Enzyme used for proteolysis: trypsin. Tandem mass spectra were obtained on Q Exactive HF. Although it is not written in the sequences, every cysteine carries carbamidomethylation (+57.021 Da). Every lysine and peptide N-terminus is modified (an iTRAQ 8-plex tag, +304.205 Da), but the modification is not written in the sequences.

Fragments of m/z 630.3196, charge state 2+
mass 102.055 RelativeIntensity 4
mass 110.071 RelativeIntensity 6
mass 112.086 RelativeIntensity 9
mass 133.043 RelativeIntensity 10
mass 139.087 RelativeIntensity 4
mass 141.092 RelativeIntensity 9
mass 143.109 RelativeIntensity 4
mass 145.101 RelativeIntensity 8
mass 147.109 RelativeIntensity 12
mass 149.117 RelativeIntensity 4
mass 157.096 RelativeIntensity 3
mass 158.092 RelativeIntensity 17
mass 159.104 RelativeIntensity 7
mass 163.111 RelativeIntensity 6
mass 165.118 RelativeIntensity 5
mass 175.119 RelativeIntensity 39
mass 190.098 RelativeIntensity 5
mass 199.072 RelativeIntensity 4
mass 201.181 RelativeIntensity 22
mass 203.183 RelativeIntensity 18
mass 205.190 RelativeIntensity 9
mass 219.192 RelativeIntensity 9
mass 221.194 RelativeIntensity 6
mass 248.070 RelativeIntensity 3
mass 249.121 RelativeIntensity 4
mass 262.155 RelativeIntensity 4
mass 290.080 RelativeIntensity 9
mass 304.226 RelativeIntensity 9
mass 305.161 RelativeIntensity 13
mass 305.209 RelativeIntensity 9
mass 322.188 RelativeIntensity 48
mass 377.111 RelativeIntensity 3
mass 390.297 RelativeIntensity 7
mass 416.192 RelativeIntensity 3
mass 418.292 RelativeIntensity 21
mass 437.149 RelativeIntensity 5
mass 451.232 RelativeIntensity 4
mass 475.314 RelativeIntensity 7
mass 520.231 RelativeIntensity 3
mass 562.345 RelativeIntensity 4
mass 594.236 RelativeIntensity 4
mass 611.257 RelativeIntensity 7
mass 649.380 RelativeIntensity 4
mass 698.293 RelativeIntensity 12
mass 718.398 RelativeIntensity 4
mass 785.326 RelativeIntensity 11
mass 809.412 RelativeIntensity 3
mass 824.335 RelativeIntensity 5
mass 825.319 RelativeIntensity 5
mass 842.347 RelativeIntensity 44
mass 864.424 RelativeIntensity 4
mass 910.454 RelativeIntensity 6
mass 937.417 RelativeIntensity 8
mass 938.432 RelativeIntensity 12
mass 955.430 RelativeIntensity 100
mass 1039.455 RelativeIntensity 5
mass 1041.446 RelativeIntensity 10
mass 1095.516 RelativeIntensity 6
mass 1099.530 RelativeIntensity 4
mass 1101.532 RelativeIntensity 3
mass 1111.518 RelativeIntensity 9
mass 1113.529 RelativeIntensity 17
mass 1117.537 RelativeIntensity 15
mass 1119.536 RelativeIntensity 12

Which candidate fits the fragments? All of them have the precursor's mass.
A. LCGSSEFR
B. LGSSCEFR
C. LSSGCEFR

(B)
Per candidate, the matched b and y ions number 6 for A, 12 for B and 8 for C.

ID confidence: secure, 99%
Matched peaks: 102.055 E immonium, 112.086 R-17 immonium, 133.043 C(cam) immonium, 158.092 y1-17, 175.119 y1, 305.161 y2-17, 322.188 y2, 377.111 int. SCE, 390.297 a1, 418.292 b1, 437.149 int. CEF, 451.232 y3, 475.314 b2, 562.345 b3, 594.236 y4-17, 611.257 y4, 649.380 b4, 698.293 y5, 785.326 y6, 809.412 b5, 824.335 y7-18, 825.319 y7-17, 842.347 y7